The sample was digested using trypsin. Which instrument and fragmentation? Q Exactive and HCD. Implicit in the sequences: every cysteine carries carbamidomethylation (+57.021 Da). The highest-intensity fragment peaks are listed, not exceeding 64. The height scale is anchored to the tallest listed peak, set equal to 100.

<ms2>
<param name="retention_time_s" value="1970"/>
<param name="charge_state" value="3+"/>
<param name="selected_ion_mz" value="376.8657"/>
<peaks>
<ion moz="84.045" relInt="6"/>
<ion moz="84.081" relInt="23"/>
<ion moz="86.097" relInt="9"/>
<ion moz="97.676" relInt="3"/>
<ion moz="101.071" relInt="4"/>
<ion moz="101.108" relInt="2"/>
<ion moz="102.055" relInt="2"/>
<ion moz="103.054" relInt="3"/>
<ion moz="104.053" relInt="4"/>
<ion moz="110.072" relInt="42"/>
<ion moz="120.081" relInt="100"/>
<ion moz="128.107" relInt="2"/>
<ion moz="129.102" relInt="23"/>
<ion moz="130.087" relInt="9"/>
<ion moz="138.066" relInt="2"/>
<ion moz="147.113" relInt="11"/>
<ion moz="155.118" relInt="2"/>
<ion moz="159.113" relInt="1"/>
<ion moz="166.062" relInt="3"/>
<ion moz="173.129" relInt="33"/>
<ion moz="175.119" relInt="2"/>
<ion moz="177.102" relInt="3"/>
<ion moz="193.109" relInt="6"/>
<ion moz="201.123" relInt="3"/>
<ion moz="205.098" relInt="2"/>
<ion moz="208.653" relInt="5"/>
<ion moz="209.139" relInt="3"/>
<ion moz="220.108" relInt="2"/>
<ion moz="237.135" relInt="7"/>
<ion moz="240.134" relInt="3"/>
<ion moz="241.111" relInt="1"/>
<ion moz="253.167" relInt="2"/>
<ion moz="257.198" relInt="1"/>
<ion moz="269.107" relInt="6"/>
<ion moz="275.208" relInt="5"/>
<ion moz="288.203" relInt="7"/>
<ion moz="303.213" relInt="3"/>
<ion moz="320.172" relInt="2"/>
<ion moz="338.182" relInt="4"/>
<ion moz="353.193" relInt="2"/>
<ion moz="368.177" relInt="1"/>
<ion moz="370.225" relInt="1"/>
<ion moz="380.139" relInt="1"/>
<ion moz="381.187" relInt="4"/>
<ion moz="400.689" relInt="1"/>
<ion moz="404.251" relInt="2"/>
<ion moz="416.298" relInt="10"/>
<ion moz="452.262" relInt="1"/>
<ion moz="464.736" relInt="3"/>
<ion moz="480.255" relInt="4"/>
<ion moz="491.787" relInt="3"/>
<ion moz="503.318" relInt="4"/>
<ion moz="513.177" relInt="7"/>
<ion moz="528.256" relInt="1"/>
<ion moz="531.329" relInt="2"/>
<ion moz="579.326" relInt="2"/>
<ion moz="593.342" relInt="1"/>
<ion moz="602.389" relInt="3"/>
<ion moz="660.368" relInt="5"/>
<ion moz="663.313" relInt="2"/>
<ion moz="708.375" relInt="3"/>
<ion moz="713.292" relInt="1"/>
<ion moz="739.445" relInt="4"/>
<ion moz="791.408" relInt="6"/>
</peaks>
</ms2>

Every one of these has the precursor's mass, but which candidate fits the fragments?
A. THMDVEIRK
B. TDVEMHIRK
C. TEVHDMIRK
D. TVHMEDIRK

TVHMEDIRK, option D.

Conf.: 99%
Ion assignments: 147.113 y1; 303.213 y2; 416.298 y3; 208.653 y3^2; 531.329 y4; 660.368 y5; 791.408 y6; 464.736 y7^2; 201.123 b2; 338.182 b3; 713.292 b6; 129.102 y1-18; 130.087 y1-17; 320.172 b3-18; 173.129 a2; 368.177 int(VHM); 513.177 int(HMED); 84.045 imm E-18; 84.081 imm K-17; 86.097 imm L/I; 101.108 imm K; 102.055 imm E; 104.053 imm M; 110.072 imm H
Further peaks fit a co-eluting peptide: FGSVHVVEKK [z=3] - 205.098 b2; 275.208 y2; 404.251 y3; 503.318 y4; 528.256 b5; 602.389 y5; 739.445 y6